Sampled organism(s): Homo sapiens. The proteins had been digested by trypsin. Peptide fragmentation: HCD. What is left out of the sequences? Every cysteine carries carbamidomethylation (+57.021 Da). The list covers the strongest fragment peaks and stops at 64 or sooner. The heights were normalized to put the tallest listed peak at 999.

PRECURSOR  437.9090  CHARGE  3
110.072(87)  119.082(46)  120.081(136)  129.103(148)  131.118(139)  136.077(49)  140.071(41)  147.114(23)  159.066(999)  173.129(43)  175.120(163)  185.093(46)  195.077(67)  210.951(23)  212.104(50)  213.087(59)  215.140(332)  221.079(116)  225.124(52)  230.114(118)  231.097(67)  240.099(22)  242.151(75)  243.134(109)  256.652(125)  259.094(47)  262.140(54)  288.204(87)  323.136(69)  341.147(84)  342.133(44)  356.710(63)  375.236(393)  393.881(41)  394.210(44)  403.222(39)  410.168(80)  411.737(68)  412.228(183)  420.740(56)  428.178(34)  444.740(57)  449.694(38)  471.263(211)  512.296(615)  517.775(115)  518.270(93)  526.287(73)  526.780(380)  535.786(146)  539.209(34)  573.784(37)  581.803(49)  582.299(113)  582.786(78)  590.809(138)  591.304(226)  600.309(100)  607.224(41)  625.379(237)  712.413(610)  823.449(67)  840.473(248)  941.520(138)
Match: LQQ(deam)TQSLHSLR - high, 90%
PTMs: deamidation on Q3
Formula: C55H94N18O19
Theoretical neutral mass: 1310.6943 Da
Precursor error: +8.3 ppm
Share of listed intensity explained: 56%
Order not fixed by the main ion series: L1-Q2
Marked peaks:
imm(H)	110.072
y_1	175.120
internal TQ-H2O	212.104
internal Q(deam)T-H2O	213.087
b_2-NH3	225.124
internal TQ	230.114
internal Q(deam)T	231.097
b_2	242.151
y_4++	256.652
y_2	288.204
y_6++	356.710
y_3	375.236
y_7-H2O++	411.737
y_7-NH3++	412.228
y_7++	420.740
y_8++	471.263
y_4	512.296
y_9-H2O++	526.780
y_9++	535.786
y_10-H2O++	590.809
y_10-NH3++	591.304
y_5	625.379
y_6	712.413
y_7-NH3	823.449
y_7	840.473
y_8	941.520